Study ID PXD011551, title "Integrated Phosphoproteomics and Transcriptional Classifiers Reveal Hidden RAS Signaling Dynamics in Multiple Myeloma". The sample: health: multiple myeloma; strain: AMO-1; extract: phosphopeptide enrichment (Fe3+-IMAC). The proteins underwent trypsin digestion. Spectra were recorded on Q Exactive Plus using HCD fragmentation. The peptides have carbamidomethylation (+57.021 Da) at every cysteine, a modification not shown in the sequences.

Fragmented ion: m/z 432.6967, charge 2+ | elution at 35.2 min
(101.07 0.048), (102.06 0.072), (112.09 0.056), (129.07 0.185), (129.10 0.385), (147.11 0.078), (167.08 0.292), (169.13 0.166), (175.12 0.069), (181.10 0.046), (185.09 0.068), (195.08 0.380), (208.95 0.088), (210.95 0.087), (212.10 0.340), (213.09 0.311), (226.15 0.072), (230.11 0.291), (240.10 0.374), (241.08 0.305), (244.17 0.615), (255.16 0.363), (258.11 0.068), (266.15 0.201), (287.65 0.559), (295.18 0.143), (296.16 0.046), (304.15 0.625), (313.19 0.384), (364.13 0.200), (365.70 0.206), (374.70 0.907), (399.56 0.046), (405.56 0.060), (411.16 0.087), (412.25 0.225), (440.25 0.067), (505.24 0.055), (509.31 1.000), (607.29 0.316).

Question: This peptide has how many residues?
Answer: Residues: 7.

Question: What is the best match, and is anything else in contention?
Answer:
* QEPVS(+79.97)PK | 99%

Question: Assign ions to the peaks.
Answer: 101.07 [a(1)], 102.06 [E immonium], 129.10 [y(1)-H2O], 147.11 [y(1)], 226.15 [y(2)-H2O], 230.11 [a(2)], 240.10 [b(2)-H2O], 241.08 [b(2)-NH3], 244.17 [y(2)], 255.16 [y(5)-H3PO4²⁺], 258.11 [b(2)], 304.15 [y(5)²⁺], 313.19 [y(3)-H3PO4], 364.13 [internal PVS(+79.97)], 411.16 [y(3)], 412.25 [y(4)-H3PO4], 509.31 [y(5)-H3PO4], 607.29 [y(5)]